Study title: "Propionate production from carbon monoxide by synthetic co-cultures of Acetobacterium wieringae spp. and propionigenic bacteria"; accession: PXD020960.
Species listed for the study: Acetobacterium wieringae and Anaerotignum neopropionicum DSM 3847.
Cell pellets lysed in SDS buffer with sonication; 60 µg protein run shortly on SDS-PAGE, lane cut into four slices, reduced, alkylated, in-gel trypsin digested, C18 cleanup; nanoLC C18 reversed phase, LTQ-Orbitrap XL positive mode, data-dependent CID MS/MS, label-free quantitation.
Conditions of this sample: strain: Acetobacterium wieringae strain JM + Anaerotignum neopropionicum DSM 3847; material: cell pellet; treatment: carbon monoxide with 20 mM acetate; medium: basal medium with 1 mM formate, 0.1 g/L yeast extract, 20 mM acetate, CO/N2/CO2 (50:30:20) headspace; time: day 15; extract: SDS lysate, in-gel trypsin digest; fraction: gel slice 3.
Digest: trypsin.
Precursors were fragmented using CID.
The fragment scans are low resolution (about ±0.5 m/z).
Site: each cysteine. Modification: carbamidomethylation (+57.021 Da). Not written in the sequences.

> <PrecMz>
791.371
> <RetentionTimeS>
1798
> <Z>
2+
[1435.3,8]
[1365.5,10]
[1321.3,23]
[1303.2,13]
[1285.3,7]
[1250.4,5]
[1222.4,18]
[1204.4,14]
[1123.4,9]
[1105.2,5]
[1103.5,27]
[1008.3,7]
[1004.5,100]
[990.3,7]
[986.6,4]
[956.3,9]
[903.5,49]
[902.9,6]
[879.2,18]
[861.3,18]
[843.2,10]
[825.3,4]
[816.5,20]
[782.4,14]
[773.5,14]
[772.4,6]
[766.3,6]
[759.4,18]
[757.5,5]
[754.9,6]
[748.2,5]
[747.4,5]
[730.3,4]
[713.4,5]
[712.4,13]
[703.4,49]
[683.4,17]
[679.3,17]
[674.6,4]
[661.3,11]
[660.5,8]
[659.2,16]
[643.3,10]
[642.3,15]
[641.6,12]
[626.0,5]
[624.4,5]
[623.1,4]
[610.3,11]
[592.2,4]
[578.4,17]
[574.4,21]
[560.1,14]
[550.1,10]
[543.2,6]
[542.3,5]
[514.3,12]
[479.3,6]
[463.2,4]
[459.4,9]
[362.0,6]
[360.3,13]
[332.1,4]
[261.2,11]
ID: SEDM(ox)VTSIEDVVNK
Estimated confidence: 99%
Modified residues: oxidation on M4
Calculated monoisotopic mass: 1580.7240 Da
Intensity explained: 64%
Bonds covered: 11 of 13
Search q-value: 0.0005
Protein's organism: Acetobacterium wieringae
Peaks accounted for: y9 at 1004.5; y6 at 703.4; y8 at 903.5; y10 at 1103.5; y5 at 574.4; y7 at 816.5; b8-H2O at 861.3; b11 at 1222.4; b8 at 879.2; y12++ at 683.4; b5 at 578.4; b6 at 679.3; p-H2O++ at 782.4; b11-H2O at 1204.4; b5-H2O at 560.1; y3 at 360.3; y2 at 261.2; b6-H2O at 661.3; y12 at 1365.5; a5 at 550.1; y4 at 459.4; b10 at 1123.4; b9-H2O at 990.3; b9 at 1008.3; b7 at 766.3; b4 at 479.3; y11++ at 626.0; b3 at 332.1; y9-H2O at 986.6